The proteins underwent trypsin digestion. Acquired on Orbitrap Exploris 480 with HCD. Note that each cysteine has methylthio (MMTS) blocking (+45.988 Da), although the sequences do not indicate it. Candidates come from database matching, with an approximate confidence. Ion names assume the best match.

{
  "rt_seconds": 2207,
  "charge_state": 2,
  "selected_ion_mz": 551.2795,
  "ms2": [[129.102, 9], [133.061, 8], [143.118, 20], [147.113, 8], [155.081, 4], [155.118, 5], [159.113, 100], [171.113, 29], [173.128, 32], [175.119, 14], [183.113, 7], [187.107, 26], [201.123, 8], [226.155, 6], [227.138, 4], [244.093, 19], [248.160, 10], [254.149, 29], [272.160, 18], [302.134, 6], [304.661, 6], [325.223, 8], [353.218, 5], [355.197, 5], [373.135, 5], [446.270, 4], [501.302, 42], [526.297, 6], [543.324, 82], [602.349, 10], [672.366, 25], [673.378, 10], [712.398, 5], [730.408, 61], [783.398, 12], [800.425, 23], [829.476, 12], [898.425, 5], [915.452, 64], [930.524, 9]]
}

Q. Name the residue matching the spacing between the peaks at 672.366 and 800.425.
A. A residue mass of 128.059, that of glutamine (Q), matches the observed gap of 128.059.

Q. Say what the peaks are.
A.
- y1, 175.12
- y4, 446.27
- y5, 543.32
- y6, 672.37
- y7, 800.43
- y8, 915.45
- b2, 187.11
- b3, 302.13
- y5-NH3, 526.30
- y7-NH3, 783.40
- y8-NH3, 898.43
- a2, 159.11
- int(DQ), 244.09
- int(DQE), 373.14

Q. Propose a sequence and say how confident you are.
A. SVDQEPTGIR (prob. 99%)
Probable second peptide in the scan: VATVGATPGVTK (2+, m/z 550.82): y1 147.11, b2 171.11, y2 248.16, b3 272.16, y5 501.30, y6 602.35, y8 730.41, y9 829.48, y10 930.52